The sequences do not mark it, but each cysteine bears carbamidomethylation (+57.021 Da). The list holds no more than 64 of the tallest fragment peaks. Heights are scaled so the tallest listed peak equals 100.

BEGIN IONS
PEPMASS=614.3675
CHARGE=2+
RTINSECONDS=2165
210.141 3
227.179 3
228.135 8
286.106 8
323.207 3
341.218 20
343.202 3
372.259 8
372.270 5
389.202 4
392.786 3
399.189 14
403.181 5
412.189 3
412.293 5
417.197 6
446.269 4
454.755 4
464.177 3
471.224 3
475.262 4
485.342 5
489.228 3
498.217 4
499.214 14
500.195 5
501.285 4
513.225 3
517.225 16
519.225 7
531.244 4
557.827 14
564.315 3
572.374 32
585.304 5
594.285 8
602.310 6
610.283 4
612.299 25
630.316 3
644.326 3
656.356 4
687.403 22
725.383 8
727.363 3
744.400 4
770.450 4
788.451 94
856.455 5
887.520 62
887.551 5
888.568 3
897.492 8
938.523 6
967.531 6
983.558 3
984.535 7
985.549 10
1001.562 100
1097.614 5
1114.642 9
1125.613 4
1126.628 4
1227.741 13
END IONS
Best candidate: IINVTDSIKPK
Chance of being right: 0.99
Mods: none; Formula: C55H98N14O17; Calculated mass: 1226.7234 Da; Backbone bonds with an ion: 8 of 10; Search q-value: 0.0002; Residues whose order the peaks leave open: K9-K11
Marked peaks:
  228.135 int. IN
  323.207 b3-18
  341.218 b3
  372.259 y3
  403.181 int. VTDS
  417.197 int. TDSI
  485.342 y4
  501.285 y9^2
  557.827 y10^2
  572.374 y5
  656.356 b6
  687.403 y6
  725.383 b7-18
  788.451 y7
  887.520 y8
  983.558 y9-18
  984.535 y9-17
  1001.562 y9
  1097.614 y10-17
  1114.642 y10

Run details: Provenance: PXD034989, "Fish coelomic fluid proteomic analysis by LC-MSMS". Proteins were cut into peptides with trypsin. Instrument used: timsTOF Pro.